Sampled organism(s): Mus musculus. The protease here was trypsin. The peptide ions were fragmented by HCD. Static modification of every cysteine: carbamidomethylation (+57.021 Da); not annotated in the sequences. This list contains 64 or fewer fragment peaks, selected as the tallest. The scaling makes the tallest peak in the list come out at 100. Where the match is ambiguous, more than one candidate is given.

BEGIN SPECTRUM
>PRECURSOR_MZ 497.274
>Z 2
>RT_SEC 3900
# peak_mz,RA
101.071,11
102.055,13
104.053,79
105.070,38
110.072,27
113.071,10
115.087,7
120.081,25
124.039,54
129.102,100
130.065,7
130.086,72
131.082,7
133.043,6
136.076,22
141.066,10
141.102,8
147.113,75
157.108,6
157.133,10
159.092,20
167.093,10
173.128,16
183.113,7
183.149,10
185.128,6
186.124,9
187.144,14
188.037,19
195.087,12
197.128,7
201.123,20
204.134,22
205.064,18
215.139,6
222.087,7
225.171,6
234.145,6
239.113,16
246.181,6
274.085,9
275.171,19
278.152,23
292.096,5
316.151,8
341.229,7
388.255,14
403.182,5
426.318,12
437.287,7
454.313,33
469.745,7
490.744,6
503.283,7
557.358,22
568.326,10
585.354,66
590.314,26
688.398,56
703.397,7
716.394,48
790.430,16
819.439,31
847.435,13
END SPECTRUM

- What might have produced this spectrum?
  RLAIMMMK
ID confidence: 99%
Lower-ranked matches: none in contention

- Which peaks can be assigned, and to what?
  - 104.053: imm M
- 129.102: y1-18
- 130.086: y1-17
- 147.113: y1
- 278.152: y2
- 341.229: b3
- 426.318: a4
- 437.287: b4-17
- 454.313: b4
- 557.358: a5
- 568.326: b5-17
- 585.354: b5
- 688.398: a6
- 716.394: b6
- 819.439: a7
- 847.435: b7

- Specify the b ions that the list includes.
  b3, b4, b5, b6 and b7.

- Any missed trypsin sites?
  Missed cleavages: 1; C-terminal to R1.

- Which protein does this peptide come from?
  Pescadillo homolog (Pes1, Q9EQ61), residues 530 to 537.